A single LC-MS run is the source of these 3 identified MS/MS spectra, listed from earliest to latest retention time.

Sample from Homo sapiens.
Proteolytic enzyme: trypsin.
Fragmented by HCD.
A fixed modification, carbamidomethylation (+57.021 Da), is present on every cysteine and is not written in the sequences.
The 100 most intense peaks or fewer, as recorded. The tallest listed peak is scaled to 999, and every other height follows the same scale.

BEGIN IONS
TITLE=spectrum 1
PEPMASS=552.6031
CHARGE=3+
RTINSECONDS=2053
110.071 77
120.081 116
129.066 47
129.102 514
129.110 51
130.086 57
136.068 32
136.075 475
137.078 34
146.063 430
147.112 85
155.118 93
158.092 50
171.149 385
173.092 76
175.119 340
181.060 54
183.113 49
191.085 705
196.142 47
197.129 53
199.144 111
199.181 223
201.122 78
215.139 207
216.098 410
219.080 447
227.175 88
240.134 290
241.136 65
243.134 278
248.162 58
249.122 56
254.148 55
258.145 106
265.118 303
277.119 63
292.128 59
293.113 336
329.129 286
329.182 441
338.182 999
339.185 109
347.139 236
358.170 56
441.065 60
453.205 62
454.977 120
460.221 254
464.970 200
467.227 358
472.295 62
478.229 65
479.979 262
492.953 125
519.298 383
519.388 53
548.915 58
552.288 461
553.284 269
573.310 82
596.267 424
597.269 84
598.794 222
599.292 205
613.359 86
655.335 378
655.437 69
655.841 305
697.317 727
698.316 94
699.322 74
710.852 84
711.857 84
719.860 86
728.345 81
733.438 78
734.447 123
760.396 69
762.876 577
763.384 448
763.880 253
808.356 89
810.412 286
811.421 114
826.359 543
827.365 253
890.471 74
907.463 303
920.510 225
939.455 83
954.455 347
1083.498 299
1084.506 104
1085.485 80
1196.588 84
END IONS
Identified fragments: 175.12 [y1 +R], 338.18 [y2 +Y], 467.23 [y3 +E], 596.27 [y4 +E], 697.32 [y5 +T], 826.36 [y6 +E], 954.46 [y7 +K], 1083.50 [y8 +E], 1196.59 [y9 +I], 598.79 [y9^2], 655.34 [y10^2 +L], 762.88 [y12^2 +SQ], 219.08 [b2 +MS], 347.14 [b3 +Q], 460.22 [b4 +L], 573.31 [b5 +I], 158.09 [y1-17], 808.36 [y6-18], 710.85 [y11-17^2], 329.13 [b3-18], 191.09 [a2], 199.18 [internal-LI-28], 215.14 [internal-IE-28], 216.10 [internal-SQ], 227.18 [internal-LI], 240.13 [internal-EK-18], 243.13 [internal-IE], 258.15 [internal-EK], 265.12 [internal-EY-28], 293.11 [internal-EY], 329.18 [internal-SQL], 136.08 [Imm-Y], 137.08 [Imm-Y isotope], 241.14 [internal-EK-18 isotope], 339.19 [y2 isotope], 597.27 [y4 isotope], 599.29 [y9^2 isotope], 655.84 [y10^2 isotope], 698.32 [y5 isotope], 699.32 [y5 2nd isotope], 763.38 [y12^2 isotope], 763.88 [y12^2 2nd isotope], 827.37 [y6 isotope], 1084.51 [y8 isotope]
Peptide: MSQLIEKETEEYR
How sure: high

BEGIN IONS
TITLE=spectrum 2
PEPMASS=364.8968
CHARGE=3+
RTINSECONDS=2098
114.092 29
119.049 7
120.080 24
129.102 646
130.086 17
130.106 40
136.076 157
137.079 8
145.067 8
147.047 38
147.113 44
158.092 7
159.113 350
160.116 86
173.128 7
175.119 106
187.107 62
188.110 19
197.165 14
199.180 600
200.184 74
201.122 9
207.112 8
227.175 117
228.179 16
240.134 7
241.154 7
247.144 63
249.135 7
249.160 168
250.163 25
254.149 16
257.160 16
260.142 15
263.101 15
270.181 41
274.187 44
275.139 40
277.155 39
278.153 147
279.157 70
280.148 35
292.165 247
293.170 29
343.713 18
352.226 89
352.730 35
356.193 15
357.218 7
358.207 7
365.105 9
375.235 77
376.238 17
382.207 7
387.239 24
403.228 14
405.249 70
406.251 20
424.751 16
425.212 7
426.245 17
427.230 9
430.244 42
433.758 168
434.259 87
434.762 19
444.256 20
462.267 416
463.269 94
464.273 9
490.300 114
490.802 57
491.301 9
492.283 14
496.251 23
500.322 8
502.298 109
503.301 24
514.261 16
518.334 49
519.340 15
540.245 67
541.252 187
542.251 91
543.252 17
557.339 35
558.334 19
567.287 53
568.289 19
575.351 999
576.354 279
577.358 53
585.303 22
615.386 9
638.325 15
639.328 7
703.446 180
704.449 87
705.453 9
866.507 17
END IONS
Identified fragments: 175.12 [y1 +R], 274.19 [y2 +V], 375.24 [y3 +T], 462.27 [y4 +S], 575.35 [y5 +L], 703.45 [y6 +K], 352.23 [y6^2], 866.51 [y7 +Y], 433.76 [y7^2], 490.30 [y8^2 +L], 227.18 [b2 +LL], 518.33 [b4 +YK], 158.09 [y1-17], 257.16 [y2-17], 358.21 [y3-17], 444.26 [y4-18], 557.34 [y5-18], 343.71 [y6-17^2], 424.75 [y7-18^2], 500.32 [b4-18], 199.18 [a2], 173.13 [internal-LS-28], 201.12 [internal-LS], 249.16 [internal-LY-28], 277.16 [internal-LY], 292.17 [internal-YK], 405.25 [internal-LYK], 492.28 [internal-YKLS], 136.08 [Imm-Y], 137.08 [Imm-Y isotope], 200.18 [a2 isotope], 228.18 [b2 isotope], 250.16 [internal-LY-28 isotope], 293.17 [internal-YK isotope], 352.73 [y6^2 isotope], 376.24 [y3 isotope], 406.25 [internal-LYK isotope], 434.26 [y7^2 isotope], 434.76 [y7^2 2nd isotope], 463.27 [y4 isotope], 464.27 [y4 2nd isotope], 490.80 [y8^2 isotope], 491.30 [y8^2 2nd isotope], 519.34 [b4 isotope], 576.35 [y5 isotope], 577.36 [y5 2nd isotope], 704.45 [y6 isotope], 705.45 [y6 2nd isotope]
Peptide: LLYKLSTVR
How sure: high

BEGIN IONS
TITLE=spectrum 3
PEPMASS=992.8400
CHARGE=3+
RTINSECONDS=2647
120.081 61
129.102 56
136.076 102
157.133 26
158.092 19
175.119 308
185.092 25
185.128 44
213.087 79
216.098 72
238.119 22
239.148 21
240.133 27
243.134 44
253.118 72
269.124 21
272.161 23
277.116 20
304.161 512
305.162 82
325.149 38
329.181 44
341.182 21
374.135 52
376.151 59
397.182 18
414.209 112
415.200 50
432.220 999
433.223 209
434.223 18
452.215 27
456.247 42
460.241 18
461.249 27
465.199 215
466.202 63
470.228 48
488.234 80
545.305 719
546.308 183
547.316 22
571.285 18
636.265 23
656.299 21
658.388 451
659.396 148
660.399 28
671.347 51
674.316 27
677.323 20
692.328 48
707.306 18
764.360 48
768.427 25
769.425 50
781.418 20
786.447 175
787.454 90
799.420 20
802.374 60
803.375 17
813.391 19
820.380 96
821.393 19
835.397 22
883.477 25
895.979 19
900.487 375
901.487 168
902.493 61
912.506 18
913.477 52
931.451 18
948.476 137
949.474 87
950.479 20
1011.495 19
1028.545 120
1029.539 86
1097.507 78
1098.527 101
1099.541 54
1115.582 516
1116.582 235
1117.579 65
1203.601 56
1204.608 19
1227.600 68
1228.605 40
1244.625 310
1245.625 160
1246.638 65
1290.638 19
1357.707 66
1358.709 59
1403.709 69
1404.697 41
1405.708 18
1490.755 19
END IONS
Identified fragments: 175.12 [y1 +R], 304.16 [y2 +E], 432.22 [y3 +Q], 545.31 [y4 +L], 658.39 [y5 +L], 786.45 [y6 +Q], 900.49 [y7 +N], 1028.55 [y8 +Q], 1115.58 [y9 +S], 1244.63 [y10 +E], 1357.71 [y11 +L], 185.13 [b2 +LA], 272.16 [b3 +S], 488.23 [b5 +SE], 692.33 [b7 +GF], 820.38 [b8 +Q], 948.48 [b9 +K], 1203.60 [b12 +PSA], 1290.64 [b13 +S], 1403.71 [b14 +L], 1490.76 [b15 +S], 158.09 [y1-17], 414.21 [y3-18], 415.20 [y3-17], 768.43 [y6-18], 769.43 [y6-17], 1227.60 [y10-17], 913.48 [y16-18^2], 341.18 [b4-18], 470.23 [b5-18], 674.32 [b7-18], 802.37 [b8-18], 931.45 [b9-17], 157.13 [a2], 460.24 [a5], 185.09 [internal-PS], 216.10 [internal-SQ], 243.13 [internal-LE], 329.18 [internal-LSQ], 456.25 [internal-PSASL], 461.25 [internal-GFQK], 120.08 [Imm-F], 305.16 [y2 isotope], 433.22 [y3 isotope], 434.22 [y3 2nd isotope], 546.31 [y4 isotope], 547.32 [y4 2nd isotope], 659.40 [y5 isotope], 660.40 [y5 2nd isotope], 787.45 [y6 isotope], 803.38 [b8-18 isotope], 901.49 [y7 isotope], 902.49 [y7 2nd isotope], 949.47 [b9 isotope], 950.48 [b9 2nd isotope], 1116.58 [y9 isotope], 1117.58 [y9 2nd isotope], 1204.61 [b12 isotope], 1228.61 [y10-17 isotope], 1245.63 [y10 isotope], 1246.64 [y10 2nd isotope], 1358.71 [y11 isotope]
Peptide: LASSEGFQKPSASLSQLESQNQLLQER with an M+1 precursor
How sure: fairly high